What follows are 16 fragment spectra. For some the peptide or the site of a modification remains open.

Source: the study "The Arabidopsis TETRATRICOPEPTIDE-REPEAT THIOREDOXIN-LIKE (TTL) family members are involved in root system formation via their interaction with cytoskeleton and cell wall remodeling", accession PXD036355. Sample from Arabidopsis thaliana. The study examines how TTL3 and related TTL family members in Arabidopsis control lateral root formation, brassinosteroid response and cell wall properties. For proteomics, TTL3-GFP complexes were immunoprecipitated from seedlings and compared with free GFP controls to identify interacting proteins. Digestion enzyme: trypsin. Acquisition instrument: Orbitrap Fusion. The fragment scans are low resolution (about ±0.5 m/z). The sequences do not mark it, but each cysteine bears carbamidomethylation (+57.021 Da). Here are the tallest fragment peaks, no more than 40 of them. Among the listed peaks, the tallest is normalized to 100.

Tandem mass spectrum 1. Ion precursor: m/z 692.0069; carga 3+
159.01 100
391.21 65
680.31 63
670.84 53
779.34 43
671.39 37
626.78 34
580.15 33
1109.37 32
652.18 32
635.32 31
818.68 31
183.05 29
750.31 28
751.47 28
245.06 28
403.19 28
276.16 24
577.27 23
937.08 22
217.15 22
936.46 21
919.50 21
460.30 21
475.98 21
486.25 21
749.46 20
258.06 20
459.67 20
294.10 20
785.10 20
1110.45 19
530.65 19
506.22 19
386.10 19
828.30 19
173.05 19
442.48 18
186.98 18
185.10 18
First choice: RFSDSSVQSDM(+15.99)KLWPFK
Confidence in the match: 0.99
Theoretical neutral mass: 2072.9990 Da; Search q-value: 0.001; Precursor neutral mass: 2072.999 Da; Residues the ladder does not order: R1-D4, Q8-D10, M11-L13, W14-P15, F16-K17
Explained peaks:
159.01  imm W
276.16  a2 or y2-H2O
294.10  y2
391.21  y3 or b3
506.22  b4
577.27  y4
680.31  b6
749.46  b13^2
779.34  b7
785.10  y13^2
1109.37  b10
1110.45  b10 M+1

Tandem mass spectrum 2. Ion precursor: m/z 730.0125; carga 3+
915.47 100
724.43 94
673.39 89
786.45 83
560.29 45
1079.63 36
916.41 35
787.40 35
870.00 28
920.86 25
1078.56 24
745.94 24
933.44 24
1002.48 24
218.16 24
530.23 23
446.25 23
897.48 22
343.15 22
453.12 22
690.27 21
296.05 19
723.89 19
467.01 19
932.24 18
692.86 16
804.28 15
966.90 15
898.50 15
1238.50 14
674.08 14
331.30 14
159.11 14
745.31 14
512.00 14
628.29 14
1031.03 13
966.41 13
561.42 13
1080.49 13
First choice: QEYKTGNECYELLNDLAK
Confidence in the match: 0.99
Theoretical neutral mass: 2187.0154 Da; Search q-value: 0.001; Precursor neutral mass: 2187.016 Da; Residues the ladder does not order: Q1-E2, Y3-E8, A17-K18
Explained peaks:
218.16  y2
331.30  y3
446.25  y4
560.29  y5
561.42  y5 M+1
628.29  b10-H2O^2
673.39  y6
690.27  b6-NH3
692.86  b11-H2O^2
786.45  y7
787.40  y7 M+1
804.28  b7-NH3
897.48  y8-H2O
915.47  y8
916.41  y8 M+1
920.86  b15-NH3^2 or b15-H2O^2
933.44  b8-NH3
966.41  y16^2
1078.56  y9
1238.50  y10

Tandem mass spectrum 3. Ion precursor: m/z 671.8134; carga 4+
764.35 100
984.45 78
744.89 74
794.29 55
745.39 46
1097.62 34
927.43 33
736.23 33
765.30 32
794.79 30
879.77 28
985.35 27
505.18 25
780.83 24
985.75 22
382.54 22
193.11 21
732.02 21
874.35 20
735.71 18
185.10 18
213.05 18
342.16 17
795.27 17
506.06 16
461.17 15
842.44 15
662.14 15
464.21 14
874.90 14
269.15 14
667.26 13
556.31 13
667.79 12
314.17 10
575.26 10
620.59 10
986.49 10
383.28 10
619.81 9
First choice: TCNHGGKGDTPSEFVLGYPDEYIK
Confidence in the match: 0.90
Theoretical neutral mass: 2683.2224 Da; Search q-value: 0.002; Precursor neutral mass: 2683.224 Da; Residues the ladder does not order: T1-G6, K7-P11, S12-F14, D20-K24
Explained peaks:
314.17  b6^2
464.21  b9^2 or y7^2
667.26  y5
744.89  b14^2
764.35  y6
765.30  y6 M+1
780.83  y13^2
794.79  b15^2
879.77  y15^2 or b17^2
927.43  y7
984.45  y8
985.35  y8 M+1
1097.62  y9

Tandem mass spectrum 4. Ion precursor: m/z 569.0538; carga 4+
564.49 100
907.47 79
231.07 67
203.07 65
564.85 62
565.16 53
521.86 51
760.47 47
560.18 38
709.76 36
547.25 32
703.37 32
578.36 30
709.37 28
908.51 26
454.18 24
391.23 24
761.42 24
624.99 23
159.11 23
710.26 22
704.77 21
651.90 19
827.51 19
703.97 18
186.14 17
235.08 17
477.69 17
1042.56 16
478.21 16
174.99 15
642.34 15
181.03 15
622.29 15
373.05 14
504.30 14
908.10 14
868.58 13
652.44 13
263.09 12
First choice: ESGKYYKDFLSQGVRPSALK
Confidence in the match: 0.90
Theoretical neutral mass: 2272.1852 Da; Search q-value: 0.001; Precursor neutral mass: 2272.186 Da; Residues the ladder does not order: E1-K4, Y6-K7, G13-K20
Explained peaks:
478.21  y9^2
521.86  y10^2
547.25  b5-H2O
560.18  b9^2
564.49  p-H2O^4
565.16  b5
578.36  y11^2
624.99  y16^3
651.90  y12^2
709.37  y13^2
827.51  y8
1042.56  y10

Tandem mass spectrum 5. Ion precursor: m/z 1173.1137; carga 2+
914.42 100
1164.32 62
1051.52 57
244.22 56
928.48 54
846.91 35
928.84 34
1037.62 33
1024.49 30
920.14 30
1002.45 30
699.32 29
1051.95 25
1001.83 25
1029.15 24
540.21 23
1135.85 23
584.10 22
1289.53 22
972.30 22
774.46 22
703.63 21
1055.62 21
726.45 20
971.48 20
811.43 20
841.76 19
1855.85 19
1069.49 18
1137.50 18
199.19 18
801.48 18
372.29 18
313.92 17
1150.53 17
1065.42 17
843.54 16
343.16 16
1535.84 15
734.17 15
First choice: IIGFHGFAGNHVNSIGAYFVPK
Confidence in the match: 0.90
Theoretical neutral mass: 2344.2117 Da; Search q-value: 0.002; Protein: Jacalin-related lectin 34 (JAL34, O04310); Residues: 375-396; Precursor neutral mass: 2344.213 Da; Residues the ladder does not order: I1-A8, G9-S14, I15-G16, P21-K22
Explained peaks:
199.19  a2
244.22  y2
343.16  y3
540.21  a5
726.45  b14^2
811.43  b16^2
843.54  b8
846.91  b17^2
928.48  b18^2
1051.52  b20^2
1164.32  p-H2O^2
1855.85  b18

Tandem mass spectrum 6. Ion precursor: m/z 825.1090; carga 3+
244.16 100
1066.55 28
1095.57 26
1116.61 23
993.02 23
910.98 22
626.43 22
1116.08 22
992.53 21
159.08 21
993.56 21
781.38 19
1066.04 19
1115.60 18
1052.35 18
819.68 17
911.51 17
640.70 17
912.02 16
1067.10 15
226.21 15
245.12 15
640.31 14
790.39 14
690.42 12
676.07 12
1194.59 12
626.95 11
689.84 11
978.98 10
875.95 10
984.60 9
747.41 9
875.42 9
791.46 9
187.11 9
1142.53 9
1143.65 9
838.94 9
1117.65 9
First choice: KIIGFHGFAGNHVNSIGAYFVPK
Confidence in the match: 0.99
Theoretical neutral mass: 2472.3066 Da; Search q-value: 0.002; Protein: Jacalin-related lectin 34 (JAL34, O04310); Residues: 374-396; Precursor neutral mass: 2472.305 Da; Residues the ladder does not order: K1-I2, I3-N11, N14-S15, P22-K23
Explained peaks:
226.21  y2-H2O
244.16  y2
640.70  b12^2
689.84  b13^2
781.38  y7
790.39  b15^2
875.95  b17^2
910.98  b18^2
992.53  b19^2
1066.55  b20^2
1095.57  y10
1115.60  b21^2
1116.61  y21^2
1142.53  b11
1194.59  y11

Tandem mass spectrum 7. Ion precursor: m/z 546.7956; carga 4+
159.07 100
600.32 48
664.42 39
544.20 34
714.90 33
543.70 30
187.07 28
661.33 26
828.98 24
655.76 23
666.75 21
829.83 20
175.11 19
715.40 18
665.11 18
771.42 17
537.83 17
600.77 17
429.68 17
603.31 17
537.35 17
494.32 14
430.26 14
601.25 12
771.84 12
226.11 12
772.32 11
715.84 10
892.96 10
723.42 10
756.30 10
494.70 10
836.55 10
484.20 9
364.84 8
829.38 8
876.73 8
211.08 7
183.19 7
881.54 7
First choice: SVVNKDITQLVEVRPESDR
Confidence in the match: 0.99
Theoretical neutral mass: 2183.1546 Da; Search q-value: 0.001; Precursor neutral mass: 2183.153 Da; Residues the ladder does not order: S1-V2, V3-N4, E12-R14, P15-D18
Explained peaks:
159.07  a2
175.11  y1
187.07  b2
429.68  y7^2 or b8^2
494.32  y8^2
544.20  y9^2
600.32  y10^2
603.31  y5
664.42  y11^2
714.90  y12^2
756.30  b7
771.42  y13^2
828.98  y14^2
892.96  y15^2

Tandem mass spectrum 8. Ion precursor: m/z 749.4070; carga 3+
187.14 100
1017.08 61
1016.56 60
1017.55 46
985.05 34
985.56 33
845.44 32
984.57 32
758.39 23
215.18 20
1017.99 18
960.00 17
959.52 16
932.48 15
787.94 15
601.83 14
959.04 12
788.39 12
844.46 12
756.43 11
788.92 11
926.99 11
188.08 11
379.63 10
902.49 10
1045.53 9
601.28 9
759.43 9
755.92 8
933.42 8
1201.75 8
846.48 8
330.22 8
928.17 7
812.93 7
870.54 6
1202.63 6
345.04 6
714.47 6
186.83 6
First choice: no reliable match
Precursor neutral mass: 2245.199 Da

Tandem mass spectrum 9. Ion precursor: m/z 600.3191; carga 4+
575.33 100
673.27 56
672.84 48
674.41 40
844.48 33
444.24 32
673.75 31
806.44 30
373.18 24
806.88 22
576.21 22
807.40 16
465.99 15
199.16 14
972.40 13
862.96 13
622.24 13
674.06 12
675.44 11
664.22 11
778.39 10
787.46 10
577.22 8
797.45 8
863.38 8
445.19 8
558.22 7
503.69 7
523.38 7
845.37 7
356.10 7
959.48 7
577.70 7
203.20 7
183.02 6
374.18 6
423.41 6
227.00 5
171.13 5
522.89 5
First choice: HIKDQPPVEAGDGPIGLVMAPTR
Confidence in the match: 0.90
Theoretical neutral mass: 2397.2475 Da; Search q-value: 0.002; Precursor neutral mass: 2397.247 Da; Residues the ladder does not order: H1-Q5, P6-E9, A10-G13, P14-I15, P21-R23
Explained peaks:
356.10  y3-NH3
373.18  y3
374.18  y3 M+1
444.24  y4
445.19  y4 M+1
522.89  b9^2
575.33  y5
576.21  y5 M+1
577.70  b11-H2O^2
622.24  b5
673.27  b13^2
674.41  y6
675.44  y6 M+1
778.39  b15^2
787.46  y7
797.45  b16-H2O^2
806.44  b16^2
844.48  y8
845.37  y8 M+1
862.96  b17^2

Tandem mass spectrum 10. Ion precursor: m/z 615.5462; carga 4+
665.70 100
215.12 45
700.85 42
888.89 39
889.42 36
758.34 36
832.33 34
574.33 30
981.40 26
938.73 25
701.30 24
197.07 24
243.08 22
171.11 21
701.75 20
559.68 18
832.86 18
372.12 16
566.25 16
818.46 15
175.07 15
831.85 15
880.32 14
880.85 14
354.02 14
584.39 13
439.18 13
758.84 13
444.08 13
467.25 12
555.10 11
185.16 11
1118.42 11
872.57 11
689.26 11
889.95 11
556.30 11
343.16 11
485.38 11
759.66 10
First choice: ELELVVNFDAPNHYEDYVHR
Confidence in the match: 0.99
Theoretical neutral mass: 2458.1553 Da; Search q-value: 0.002; Precursor neutral mass: 2458.156 Da; Residues the ladder does not order: E1-L2, L4-V5, P11-N12, Y17-H19
Explained peaks:
175.07  y1
215.12  a2
243.08  b2
372.12  b3
444.08  y10^3
467.25  b4-H2O
555.10  y13^3
559.68  y8^2
566.25  b5-H2O or b10^2
574.33  y4
584.39  b5
665.70  y10^2
689.26  y5
700.85  y11^2
758.34  y12^2
818.46  y6
832.33  y13^2
888.89  y14^2
938.73  y15^2
981.40  y7
1118.42  y8

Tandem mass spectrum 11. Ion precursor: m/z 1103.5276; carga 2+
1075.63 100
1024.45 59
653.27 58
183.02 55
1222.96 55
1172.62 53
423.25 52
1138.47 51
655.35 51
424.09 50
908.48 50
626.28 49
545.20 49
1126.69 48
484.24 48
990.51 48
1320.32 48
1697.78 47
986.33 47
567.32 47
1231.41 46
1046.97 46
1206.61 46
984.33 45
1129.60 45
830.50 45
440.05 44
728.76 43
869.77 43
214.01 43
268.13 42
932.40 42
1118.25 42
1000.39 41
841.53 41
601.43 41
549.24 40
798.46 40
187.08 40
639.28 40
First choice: unidentified
Precursor neutral mass: 2205.041 Da

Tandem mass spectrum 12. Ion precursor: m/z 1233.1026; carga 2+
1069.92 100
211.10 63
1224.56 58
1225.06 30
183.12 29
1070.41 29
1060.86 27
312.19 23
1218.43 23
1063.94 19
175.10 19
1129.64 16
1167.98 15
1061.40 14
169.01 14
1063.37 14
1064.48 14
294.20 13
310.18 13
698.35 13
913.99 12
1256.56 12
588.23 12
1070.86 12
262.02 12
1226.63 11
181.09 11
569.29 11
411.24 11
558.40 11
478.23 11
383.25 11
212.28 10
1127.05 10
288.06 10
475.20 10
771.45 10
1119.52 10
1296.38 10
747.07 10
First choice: no peptide assigned
Precursor neutral mass: 2464.191 Da

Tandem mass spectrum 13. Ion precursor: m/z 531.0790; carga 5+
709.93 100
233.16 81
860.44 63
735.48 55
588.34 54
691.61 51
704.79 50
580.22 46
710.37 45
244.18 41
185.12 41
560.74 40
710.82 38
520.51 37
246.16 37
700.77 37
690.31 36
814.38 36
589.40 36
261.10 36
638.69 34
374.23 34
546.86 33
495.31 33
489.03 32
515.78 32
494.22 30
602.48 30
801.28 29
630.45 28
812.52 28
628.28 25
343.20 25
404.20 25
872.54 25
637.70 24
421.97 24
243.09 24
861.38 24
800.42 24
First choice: FISNKKTSDVIGSDEGTHFTLQVK
Confidence in the match: 0.99
Theoretical neutral mass: 2650.3602 Da; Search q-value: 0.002; Precursor neutral mass: 2650.359 Da; Residues the ladder does not order: F1-I2, S3-I11, G12-E15, G16-T17, T20-L21, V23-K24
Explained peaks:
233.16  a2
243.09  b2-H2O
246.16  y2
261.10  b2
374.23  y3
515.78  y9^2
588.34  y5
709.93  y13^2
735.48  y6
872.54  y7

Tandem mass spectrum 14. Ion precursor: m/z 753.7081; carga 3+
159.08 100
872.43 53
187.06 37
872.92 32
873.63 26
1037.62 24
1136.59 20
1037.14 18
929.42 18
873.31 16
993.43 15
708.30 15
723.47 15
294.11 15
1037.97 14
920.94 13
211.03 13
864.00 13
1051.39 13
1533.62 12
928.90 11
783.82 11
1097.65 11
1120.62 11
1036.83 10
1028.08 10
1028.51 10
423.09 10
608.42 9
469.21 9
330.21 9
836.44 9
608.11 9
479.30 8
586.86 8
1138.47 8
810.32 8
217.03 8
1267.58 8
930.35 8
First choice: unidentified
Precursor neutral mass: 2258.102 Da

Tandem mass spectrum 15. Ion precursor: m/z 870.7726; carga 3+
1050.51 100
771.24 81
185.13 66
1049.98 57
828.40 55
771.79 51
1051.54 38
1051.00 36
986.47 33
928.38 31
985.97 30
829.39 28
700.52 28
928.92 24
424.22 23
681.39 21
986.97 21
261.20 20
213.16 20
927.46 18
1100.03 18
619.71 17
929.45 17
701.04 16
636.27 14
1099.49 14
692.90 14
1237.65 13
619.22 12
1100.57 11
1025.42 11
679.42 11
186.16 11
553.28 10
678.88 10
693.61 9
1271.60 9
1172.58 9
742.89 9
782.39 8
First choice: no peptide assigned
Precursor neutral mass: 2609.296 Da

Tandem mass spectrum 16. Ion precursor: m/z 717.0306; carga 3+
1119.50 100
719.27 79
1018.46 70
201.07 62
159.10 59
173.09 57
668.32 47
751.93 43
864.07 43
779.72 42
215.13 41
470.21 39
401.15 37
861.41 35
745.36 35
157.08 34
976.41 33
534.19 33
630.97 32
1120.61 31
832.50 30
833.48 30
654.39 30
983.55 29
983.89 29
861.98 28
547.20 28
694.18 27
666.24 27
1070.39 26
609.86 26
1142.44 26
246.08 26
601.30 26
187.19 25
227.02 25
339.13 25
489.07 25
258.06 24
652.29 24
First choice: LADQGYSDIEIAQKLEEAR
Confidence in the match: 0.50
Precursor neutral mass: 2148.070 Da
Explained peaks:
157.08  a2 or y1-H2O
246.08  y2
547.20  b10^2
745.36  y6
861.41  y15^2
1018.46  y18^2